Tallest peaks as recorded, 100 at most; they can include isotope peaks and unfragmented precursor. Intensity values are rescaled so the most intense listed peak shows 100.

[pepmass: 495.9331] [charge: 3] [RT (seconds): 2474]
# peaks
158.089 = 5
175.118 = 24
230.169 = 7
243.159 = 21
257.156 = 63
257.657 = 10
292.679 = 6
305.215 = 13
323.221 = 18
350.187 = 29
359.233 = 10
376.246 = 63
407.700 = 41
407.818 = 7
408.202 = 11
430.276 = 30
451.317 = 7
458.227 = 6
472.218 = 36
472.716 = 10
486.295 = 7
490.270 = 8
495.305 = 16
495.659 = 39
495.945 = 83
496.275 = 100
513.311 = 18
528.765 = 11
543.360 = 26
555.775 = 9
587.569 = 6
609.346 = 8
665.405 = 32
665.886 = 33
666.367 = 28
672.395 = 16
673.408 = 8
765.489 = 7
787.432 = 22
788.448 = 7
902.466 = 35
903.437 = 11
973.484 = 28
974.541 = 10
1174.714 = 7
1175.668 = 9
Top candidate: [TMTpro]-AHADDELAALR
Confidence: 0.99
Competing matches: none found
PTMs: a TMTpro tag on the N-terminus | Monoisotopic mass: 1484.7908 Da | Error: -9.0 ppm | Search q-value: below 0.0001 | Protein match: Nestin (NES, P48681) | Position in protein: 54-64 | Residues the ladder does not order: A9-L10
Peaks accounted for: y1+ +R (175.12), y3+ +AL (359.23), y4+ +A (430.28), y5+ +L (543.36), y6+ +E (672.40), y7+ +D (787.43), y8+ +D (902.47), y9+ +A (973.48), y10++ +H (555.78), b1+ +[TMTpro]-A (376.25), b2+ +H (513.31), b2++ (257.16), b3++ +A (292.68), b4++ +D (350.19), b5++ +D (407.70), b6++ +E (472.22), b7++ +L (528.77), y1-NH3+ (158.09), precursor-NH3+++ (490.27), b2++ isotope (257.66), b5++ isotope (408.20), b6++ isotope (472.72)

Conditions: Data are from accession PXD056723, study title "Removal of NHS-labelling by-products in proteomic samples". Species listed for the study: Homo sapiens and Bos taurus. The proteins had been digested by trypsin. Instrument used: Orbitrap Ascend. Fragmentation used: HCD.